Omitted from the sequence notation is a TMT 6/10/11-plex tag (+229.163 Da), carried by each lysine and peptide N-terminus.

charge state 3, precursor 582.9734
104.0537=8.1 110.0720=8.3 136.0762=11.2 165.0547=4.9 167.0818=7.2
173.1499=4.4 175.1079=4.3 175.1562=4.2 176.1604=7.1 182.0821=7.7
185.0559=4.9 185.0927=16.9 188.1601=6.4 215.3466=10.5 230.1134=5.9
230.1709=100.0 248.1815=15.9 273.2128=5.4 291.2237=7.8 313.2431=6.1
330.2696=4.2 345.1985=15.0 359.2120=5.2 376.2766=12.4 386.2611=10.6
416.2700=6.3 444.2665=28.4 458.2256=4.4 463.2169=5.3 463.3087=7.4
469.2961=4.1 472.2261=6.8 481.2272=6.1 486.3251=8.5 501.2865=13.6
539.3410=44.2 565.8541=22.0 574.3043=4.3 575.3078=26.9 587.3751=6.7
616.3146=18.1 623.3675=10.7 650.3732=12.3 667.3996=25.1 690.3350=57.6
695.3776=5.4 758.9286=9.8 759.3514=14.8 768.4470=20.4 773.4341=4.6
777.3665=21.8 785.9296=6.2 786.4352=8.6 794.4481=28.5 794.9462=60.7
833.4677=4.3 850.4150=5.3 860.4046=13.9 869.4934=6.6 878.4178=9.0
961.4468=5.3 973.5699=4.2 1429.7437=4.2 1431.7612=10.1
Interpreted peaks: 182.0821 is y1 +Y; 539.3410 is y2 +K; 667.3996 is y3 +Q; 768.4470 is y4 +T; 869.4934 is y5 +T; 345.1985 is b1 +D; 444.2665 is b2 +V; 575.3078 is b3 +M; 690.3350 is b4 +D; 777.3665 is b5 +S; 878.4178 is b6 +T; 650.3732 is y3-NH3; 759.3514 is b5-H2O; 860.4046 is b6-H2O; 961.4468 is b7-H2O; 416.2700 is a2; 850.4150 is a6; 587.3751 is TQK internal; 104.0537 is immonium M; 136.0762 is immonium Y; 230.1709 is cleaved tag
Likeliest peptide: DVMDSTTTQKY - confident, 99%
Error: +4.1 ppm
Bond coverage: 10 of 10
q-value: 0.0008
Measured neutral mass: 1745.898 Da

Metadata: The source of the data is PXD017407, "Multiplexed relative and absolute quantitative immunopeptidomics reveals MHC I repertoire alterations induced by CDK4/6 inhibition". The biological material was derived from Homo sapiens. Cleaved with trypsin. Precursors were fragmented using HCD; instrument: Q Exactive HF.